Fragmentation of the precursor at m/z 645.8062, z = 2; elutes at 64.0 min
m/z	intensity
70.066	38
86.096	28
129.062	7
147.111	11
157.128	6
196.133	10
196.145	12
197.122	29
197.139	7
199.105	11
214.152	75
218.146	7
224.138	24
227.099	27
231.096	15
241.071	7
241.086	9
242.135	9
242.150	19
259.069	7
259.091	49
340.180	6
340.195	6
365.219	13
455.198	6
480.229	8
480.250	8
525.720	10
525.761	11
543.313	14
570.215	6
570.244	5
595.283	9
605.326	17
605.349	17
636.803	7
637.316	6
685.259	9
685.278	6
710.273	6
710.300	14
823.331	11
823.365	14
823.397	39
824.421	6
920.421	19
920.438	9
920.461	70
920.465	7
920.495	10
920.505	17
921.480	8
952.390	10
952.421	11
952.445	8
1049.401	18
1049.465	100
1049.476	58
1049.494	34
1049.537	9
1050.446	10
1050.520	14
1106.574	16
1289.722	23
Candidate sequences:
* QLPELDDDFAK 99%
PTMs: none | Elemental formula: C57H87N13O21 | Backbone bonds with an ion: 9 of 10 | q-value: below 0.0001 | Protein: Trigger factor (tig, A5VJ93) | Organism: Limosilactobacillus reuteri | Observed mass: 1289.598 Da
Labelled peaks:
70.066	38	immonium P
86.096	28	immonium L/I
129.062	7	unassigned
147.111	11	y1+
157.128	6	unassigned
196.133	10	unassigned
196.145	12	unassigned
197.122	29	unassigned
197.139	7	unassigned
199.105	11	unassigned
214.152	75	a2+
218.146	7	y2+
224.138	24	b2-H2O+
227.099	27	unassigned
231.096	15	unassigned
241.071	7	unassigned
241.086	9	unassigned
242.135	9	unassigned
242.150	19	b2+
259.069	7	unassigned
259.091	49	unassigned
340.180	6	unassigned
340.195	6	unassigned
365.219	13	y3+
455.198	6	unassigned
480.229	8	unassigned
480.250	8	y4+
525.720	10	unassigned
525.761	11	unassigned
543.313	14	unassigned
570.215	6	unassigned
570.244	5	internal PELDD
595.283	9	y5+
605.326	17	unassigned
605.349	17	unassigned
636.803	7	precursor-H2O++
637.316	6	precursor-NH3++
685.259	9	unassigned
685.278	6	internal PELDDD
710.273	6	unassigned
710.300	14	y6+
823.331	11	unassigned
823.365	14	unassigned
823.397	39	y7+
824.421	6	unassigned
920.421	19	unassigned
920.438	9	unassigned
920.461	70	unassigned
920.465	7	unassigned
920.495	10	unassigned
920.505	17	unassigned
921.480	8	unassigned
952.390	10	unassigned
952.421	11	y8+
952.445	8	unassigned
1049.401	18	unassigned
1049.465	100	unassigned
1049.476	58	y9+
1049.494	34	unassigned
1049.537	9	unassigned
1050.446	10	unassigned
1050.520	14	unassigned
1106.574	16	unassigned
1289.722	23	unassigned

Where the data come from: Experimental condition: organism: Lactobacillus reuteri; strain: ATCC 23272; material: cell pellet; time: 60 h growth; medium: MRS broth, anaerobic. Peptides were produced with trypsin as the protease. MS used: TripleTOF 5600.